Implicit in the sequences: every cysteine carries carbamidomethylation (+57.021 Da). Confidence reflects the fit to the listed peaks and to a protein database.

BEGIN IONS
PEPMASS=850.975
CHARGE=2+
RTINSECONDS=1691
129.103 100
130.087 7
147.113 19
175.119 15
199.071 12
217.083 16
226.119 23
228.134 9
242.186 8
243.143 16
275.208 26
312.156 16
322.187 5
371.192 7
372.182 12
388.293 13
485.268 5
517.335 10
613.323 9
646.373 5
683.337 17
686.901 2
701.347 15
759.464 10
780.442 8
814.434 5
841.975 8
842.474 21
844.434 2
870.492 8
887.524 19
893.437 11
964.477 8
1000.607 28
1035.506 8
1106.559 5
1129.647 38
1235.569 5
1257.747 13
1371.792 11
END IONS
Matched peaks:
* 129.103 = y1-H2O
* 1129.647 = y9
* 1000.607 = y8
* 275.208 = y2
* 147.113 = y1
* 887.524 = y7
* 683.337 = b6-H2O
* 312.156 = b3-H2O
* 243.143 = NK internal
* 217.083 = b2
* 701.347 = b6
* 1257.747 = y10
* 388.293 = y3
* 199.071 = b2-H2O
* 1371.792 = y11
* 517.335 = y4
* 759.464 = y6
* 228.134 = IN internal
* 870.492 = y7-NH3
* 841.975 = precursor-H2O^2
* 242.186 = LK internal
* 371.192 = EIQ internal
* 130.087 = y1-NH3
* 646.373 = y5
* 814.434 = b7
Best hit: ESINKEIQLEELKK
Certainty: almost certain, 99%
PTMs: none | Molecular formula: C74H129N19O26 | Share of listed intensity explained: 76% | Cleavages seen: 12 of 13 | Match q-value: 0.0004 | Neutral mass: 1699.935 Da | Order not shown by the fragments: E1-S2

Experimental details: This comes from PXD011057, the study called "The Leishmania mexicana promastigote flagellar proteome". Organism of origin: Leishmania mexicana MHOM/GT/2001/U1103. The digesting enzyme was trypsin. Data were collected on Q Exactive.